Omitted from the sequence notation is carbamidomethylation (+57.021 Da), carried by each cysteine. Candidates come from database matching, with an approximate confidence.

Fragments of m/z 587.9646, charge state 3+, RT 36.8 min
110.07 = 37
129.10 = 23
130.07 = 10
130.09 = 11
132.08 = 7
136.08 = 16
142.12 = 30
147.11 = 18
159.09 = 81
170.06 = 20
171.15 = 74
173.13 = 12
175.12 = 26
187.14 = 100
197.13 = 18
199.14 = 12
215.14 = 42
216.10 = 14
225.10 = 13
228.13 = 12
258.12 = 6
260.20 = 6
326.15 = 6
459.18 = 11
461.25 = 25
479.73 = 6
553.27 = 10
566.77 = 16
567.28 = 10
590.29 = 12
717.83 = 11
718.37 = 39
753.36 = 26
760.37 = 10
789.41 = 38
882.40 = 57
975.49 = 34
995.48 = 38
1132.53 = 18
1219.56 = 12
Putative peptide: ITINTSHIEYETANR
Conf.: very strong
Mods: none; Molecular formula: C75H120N22O27; Monoisotopic mass: 1760.8693 Da; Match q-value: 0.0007; Taxon: Phaeodactylum tricornutum; Residues whose order the peaks leave open: I1-T2, N4-T5, T12-N14
Fragment annotation: imm. H (110.07), imm. Y (136.08), y1 (175.12), a2 (187.14), b2-18 (197.13), b2 (215.14), int. NT (216.10), int. SH (225.10), int. IN (228.13), int. TSH (326.15), y4 (461.25), y9(2+) (566.77), y5 (590.29), y12(2+) (717.83), y6 (753.36), y7 (882.40), y8 (995.48), y9 (1132.53), y10 (1219.56)

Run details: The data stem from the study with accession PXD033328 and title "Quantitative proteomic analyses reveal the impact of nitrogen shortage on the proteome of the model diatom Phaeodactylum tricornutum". Organism: Phaeodactylum tricornutum. Experimental condition: strain: Pt1 CCMP2561; material: cells; time: 7 days. Proteolysis: trypsin. Acquisition: HCD on Q Exactive HF.